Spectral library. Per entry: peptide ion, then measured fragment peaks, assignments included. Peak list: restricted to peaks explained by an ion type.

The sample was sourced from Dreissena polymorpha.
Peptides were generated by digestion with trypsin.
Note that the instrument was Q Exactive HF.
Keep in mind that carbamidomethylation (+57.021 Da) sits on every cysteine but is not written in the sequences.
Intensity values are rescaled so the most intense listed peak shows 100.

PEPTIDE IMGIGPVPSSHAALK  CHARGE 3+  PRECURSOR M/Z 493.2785
1063.582 ... 8 (y11)
810.446 ... 100 (y8)
792.436 ... 8 (y8-H2O)
713.393 ... 10 (y7)
551.255 ... 15 (internal PSSHAA)
480.218 ... 12 (internal PSSHA)
405.728 ... 29 (y8²⁺)
402.267 ... 7 (y4)
302.153 ... 15 (b3)
254.148 ... 12 (internal GPV)
245.131 ... 13 (b2)
217.137 ... 54 (a2)
147.112 ... 18 (y1)
130.086 ... 9 (y1-NH3)
129.102 ... 20 (y1-H2O)
110.071 ... 13 (imm(H))
Assignment confidence: very strong